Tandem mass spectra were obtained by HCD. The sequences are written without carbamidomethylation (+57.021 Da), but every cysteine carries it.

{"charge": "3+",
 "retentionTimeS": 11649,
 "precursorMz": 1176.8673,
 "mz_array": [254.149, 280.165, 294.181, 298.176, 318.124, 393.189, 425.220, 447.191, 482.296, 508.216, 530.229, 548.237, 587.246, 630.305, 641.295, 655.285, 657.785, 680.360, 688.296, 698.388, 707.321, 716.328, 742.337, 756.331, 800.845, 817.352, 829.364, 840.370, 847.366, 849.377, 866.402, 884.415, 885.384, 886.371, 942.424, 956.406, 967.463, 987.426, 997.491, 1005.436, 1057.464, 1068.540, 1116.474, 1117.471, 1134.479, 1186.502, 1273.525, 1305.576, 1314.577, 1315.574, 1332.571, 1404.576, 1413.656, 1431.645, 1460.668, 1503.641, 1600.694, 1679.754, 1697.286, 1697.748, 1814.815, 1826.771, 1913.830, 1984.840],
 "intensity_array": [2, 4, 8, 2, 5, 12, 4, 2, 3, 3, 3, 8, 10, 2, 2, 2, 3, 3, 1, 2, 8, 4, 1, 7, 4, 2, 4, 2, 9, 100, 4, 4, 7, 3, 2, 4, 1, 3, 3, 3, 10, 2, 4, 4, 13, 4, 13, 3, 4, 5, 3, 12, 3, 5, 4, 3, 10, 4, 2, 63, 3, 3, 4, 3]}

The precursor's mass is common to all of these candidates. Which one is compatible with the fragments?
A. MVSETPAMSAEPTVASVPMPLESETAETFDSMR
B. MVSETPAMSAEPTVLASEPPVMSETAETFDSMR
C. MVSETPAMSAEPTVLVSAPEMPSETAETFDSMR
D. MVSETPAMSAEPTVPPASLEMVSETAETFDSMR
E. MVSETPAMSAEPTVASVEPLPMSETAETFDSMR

Final answer: B, MVSETPAMSAEPTVLASEPPVMSETAETFDSMR.

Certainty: high, 99%
Fragment matches:
| m/z | ion |
|---|---|
| 393.189 | y3 |
| 508.216 | y4 |
| 655.285 | y5 |
| 756.331 | y6 |
| 885.384 | y7 |
| 956.406 | y8 |
| 1057.464 | y9 |
| 1186.502 | y10 |
| 1273.525 | y11 |
| 1404.576 | y12 |
| 1503.641 | y13 |
| 1600.694 | y14 |
| 800.845 | y14++ |
| 1697.748 | y15 |
| 849.377 | y15++ |
| 1826.771 | y16 |
| 1913.830 | y17 |
| 1984.840 | y18 |
| 447.191 | b4 |
| 548.237 | b5 |
| 716.328 | b7 |
| 847.366 | b8 |
| 1005.436 | b10 |
| 1134.479 | b11 |
| 1332.571 | b13 |
| 1431.645 | b14 |
| 1679.754 | y15-H2O |
| 840.370 | y15-H2O++ |
| 530.229 | b5-H2O |
| 829.364 | b8-H2O |
| 987.426 | b10-H2O |
| 1116.474 | b11-H2O |
| 1314.577 | b13-H2O |
| 280.165 | internal PTV-H2O |
| 294.181 | internal PPV |
| 298.176 | internal PTV |
| 425.220 | internal PPVM |
| 482.296 | internal PTVLA |
| 587.246 | internal PAMSAE |
| 641.295 | internal PPVMSE |
| 1117.471 | b11-H2O iso1 |
| 1315.574 | b13-H2O iso1 |